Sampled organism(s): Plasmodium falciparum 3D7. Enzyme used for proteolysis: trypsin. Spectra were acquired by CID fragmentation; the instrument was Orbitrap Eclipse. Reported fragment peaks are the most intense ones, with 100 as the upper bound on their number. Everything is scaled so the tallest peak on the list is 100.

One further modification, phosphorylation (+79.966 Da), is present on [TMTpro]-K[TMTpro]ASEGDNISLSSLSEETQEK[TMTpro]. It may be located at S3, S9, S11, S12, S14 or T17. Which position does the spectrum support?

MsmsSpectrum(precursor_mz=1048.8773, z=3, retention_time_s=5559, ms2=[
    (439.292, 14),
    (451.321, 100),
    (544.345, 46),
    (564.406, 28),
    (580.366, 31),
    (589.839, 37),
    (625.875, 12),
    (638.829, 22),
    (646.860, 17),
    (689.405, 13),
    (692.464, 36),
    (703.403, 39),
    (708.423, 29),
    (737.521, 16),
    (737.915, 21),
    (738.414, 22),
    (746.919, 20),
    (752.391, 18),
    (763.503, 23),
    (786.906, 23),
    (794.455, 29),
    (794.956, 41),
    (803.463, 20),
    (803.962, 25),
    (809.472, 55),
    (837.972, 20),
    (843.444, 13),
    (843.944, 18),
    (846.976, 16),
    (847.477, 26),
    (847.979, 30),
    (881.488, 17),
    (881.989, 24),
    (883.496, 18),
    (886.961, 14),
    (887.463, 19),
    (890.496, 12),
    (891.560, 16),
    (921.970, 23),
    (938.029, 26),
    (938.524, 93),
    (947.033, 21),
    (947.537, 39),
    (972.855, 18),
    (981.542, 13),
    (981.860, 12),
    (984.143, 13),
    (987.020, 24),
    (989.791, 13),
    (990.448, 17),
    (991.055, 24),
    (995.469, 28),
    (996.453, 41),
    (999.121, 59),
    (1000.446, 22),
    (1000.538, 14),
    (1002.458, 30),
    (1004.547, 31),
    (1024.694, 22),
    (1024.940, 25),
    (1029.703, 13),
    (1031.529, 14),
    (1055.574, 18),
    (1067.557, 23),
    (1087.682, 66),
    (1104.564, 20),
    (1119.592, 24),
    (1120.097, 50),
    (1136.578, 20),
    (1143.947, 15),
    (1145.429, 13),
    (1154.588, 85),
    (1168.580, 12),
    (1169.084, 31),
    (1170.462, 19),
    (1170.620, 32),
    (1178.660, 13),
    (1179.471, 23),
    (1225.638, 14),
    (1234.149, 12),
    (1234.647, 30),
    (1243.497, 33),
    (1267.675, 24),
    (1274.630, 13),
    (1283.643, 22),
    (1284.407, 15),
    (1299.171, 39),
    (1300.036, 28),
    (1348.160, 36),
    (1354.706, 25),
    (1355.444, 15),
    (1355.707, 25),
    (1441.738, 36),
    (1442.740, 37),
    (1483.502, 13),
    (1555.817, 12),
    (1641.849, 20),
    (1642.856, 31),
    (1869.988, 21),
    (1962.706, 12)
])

Fits S3, not S9: b6^2 at 638.829, b8^2 at 752.391 and y12 at 1641.849. Compatible with b6^2 at 638.829, y10 at 1441.738 and y12 at 1641.849: S3. Not compatible: S11. Compatible with b6^2 at 638.829, y9 at 1354.706 and y10 at 1441.738: S3. Not compatible: S12. The site of modification is S3; the peptide is [TMTpro]-K[TMTpro]AS[Phospho]EGDNISLSSLSEETQEK[TMTpro].

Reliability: 99%
Fragment assignments: 439.292 (b3-H3PO4^2), 451.321 (y1), 580.366 (y2), 589.839 (b6-H3PO4^2), 638.829 (b6^2), 646.860 (b7-H3PO4^2), 703.403 (b8-H3PO4^2), 708.423 (y3), 737.521 (b1), 746.919 (b9-H3PO4^2), 752.391 (b8^2), 786.906 (b9-H2O^2), 803.463 (b10-H3PO4^2), 803.962 (b10-H3PO4^2 13C), 809.472 (y4), 843.444 (b10-H2O^2), 843.944 (b10-NH3^2), 846.976 (b11-H3PO4^2), 847.477 (b11-H3PO4^2 13C), 847.979 (b11-H3PO4^2 13C2), 886.961 (b11-H2O^2), 887.463 (b11-H2O^2 13C), 890.496 (b12-H3PO4^2), 947.033 (b13-H3PO4^2), 947.537 (b13-H3PO4^2 13C), 987.020 (b13-H2O^2), 1067.557 (y6), 1119.592 (b16-H3PO4^2), 1120.097 (b16-H3PO4^2 13C), 1136.578 (y7-H2O), 1154.588 (y7), 1168.580 (b16^2), 1169.084 (b16^2 13C), 1178.660 (b6-H3PO4), 1234.149 (b18-H3PO4^2), 1234.647 (b18-H3PO4^2 13C), 1267.675 (y8), 1274.630 (b18-NH3^2), 1354.706 (y9), 1355.707 (y9 13C), 1441.738 (y10), 1442.740 (y10 13C), 1641.849 (y12), 1642.856 (y12 13C)